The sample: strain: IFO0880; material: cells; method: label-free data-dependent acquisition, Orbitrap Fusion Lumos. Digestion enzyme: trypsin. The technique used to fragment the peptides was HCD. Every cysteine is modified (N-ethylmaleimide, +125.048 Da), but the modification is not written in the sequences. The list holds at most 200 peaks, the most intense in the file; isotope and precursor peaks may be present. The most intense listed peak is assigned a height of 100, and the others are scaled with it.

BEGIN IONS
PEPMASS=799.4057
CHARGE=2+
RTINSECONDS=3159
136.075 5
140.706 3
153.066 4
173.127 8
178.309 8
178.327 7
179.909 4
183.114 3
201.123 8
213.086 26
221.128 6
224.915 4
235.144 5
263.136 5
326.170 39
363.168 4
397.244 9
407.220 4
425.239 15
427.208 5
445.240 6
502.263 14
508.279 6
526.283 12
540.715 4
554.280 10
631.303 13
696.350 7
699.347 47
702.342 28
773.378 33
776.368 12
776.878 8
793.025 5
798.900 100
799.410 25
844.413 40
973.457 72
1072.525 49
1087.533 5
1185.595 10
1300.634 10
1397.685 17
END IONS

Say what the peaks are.
y5+ 445.240, y6+ +G 502.263, y7+ +E 631.303, y8+ +A 702.342, y9+ +A 773.378, y10+ +A 844.413, y11+ +E 973.457, y12+ +V 1072.525, y14+ +DL 1300.634, y15+ +P 1397.685, y15++ 699.347, b2+ +VT 201.123, b5+ +PDL 526.283, b2-H2O+ 183.114, b5-H2O+ 508.279, a2+ 173.127, precursor++ 799.410, internal-PD 213.086, internal-PDL 326.170, internal-PDLV 425.239, internal-PDLVE 554.280

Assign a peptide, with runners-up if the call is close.
VTPDLVEAAAEGSGGPK - near certain, 99%

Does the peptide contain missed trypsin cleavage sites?
No, none.

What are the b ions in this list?
b2 and b5.